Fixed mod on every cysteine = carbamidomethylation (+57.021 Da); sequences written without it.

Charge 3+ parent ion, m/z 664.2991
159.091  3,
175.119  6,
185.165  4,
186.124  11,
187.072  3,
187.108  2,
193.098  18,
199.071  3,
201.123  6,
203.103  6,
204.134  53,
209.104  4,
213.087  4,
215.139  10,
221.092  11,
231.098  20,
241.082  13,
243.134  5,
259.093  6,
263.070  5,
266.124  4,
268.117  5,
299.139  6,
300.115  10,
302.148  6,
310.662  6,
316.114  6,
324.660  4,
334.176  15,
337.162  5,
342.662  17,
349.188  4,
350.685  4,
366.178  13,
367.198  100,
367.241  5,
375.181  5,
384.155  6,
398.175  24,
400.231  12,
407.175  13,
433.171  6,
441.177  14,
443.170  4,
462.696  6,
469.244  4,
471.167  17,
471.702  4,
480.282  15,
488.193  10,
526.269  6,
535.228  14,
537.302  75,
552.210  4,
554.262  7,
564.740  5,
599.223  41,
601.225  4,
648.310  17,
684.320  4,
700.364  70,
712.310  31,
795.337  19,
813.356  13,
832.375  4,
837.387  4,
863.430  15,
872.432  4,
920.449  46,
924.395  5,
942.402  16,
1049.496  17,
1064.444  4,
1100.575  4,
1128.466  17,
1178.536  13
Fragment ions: 204.134 -> y(2) +GK; 367.198 -> y(3) +Y; 480.282 -> y(4) +I; 537.302 -> y(5) +G; 700.364 -> y(6) +Y; 350.685 -> y(6)++; 863.430 -> y(7) +Y; 920.449 -> y(8) +G; 1049.496 -> y(9) +E; 1178.536 -> y(10) +E; 263.070 -> b(2) +M[Oxidation]D; 471.167 -> b(4) +AH; 599.223 -> b(5) +Q; 300.115 -> b(5)++; 712.310 -> b(6) +L; 813.356 -> b(7) +T; 407.175 -> b(7)++; 942.402 -> b(8) +E; 471.702 -> b(8)++; 1128.466 -> b(10) +EG; 564.740 -> b(10)++; 186.124 -> y(2)-H2O; 187.108 -> y(2)-NH3; 349.188 -> y(3)-H2O; 199.071 -> b(2)-CH4SO; 535.228 -> b(5)-CH4SO; 648.310 -> b(6)-CH4SO; 795.337 -> b(7)-H2O; 398.175 -> b(7)-H2O++; 924.395 -> b(8)-H2O; 462.696 -> b(8)-H2O++; 443.170 -> a(4); 187.072 -> internal-DA; 193.098 -> internal-GY-CO; 203.103 -> internal-TE-CO; 209.104 -> internal-AH; 213.087 -> internal-TE-H2O; 215.139 -> internal-LT; 221.092 -> internal-GY; 231.098 -> internal-TE; 241.082 -> internal-EE-H2O; 259.093 -> internal-EE; 266.124 -> internal-HQ; 316.114 -> internal-EEG; 334.176 -> internal-YGI; 337.162 -> internal-AHQ; 384.155 -> internal-GYY; 441.177 -> internal-GYYG
Top hit: M[Oxidation]DAHQLTEEGYYGIYGK [near certain, 99%]
Modified residues: oxidation on M1; Elemental formula: C88H127N21O30S; Mass error: -1.2 ppm; Explained intensity: 83%; Protein match: Aconitate hydratase B (acnB, Q9I2V5); Measured neutral mass: 1989.875 Da; Order taken from the database: M1-D2, A3-H4, G16-K17

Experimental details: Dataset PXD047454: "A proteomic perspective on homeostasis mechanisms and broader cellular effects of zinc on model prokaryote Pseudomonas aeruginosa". Source species: Pseudomonas aeruginosa PAO1. Cell pellets lysed in HEPES/SDS, benzonase, DTT/iodoacetamide, magnetic bead (SP3-like) clean-up, trypsin digestion; C18 nanoLC 240-min gradient on Q Exactive, DDA top10 and DIA 24 m/z windows. Sample conditions: material: cells; medium: M9 minimal medium; time: 16 h (mid-log phase). The peptides result from digestion with trypsin. The spectra were recorded on Q Exactive.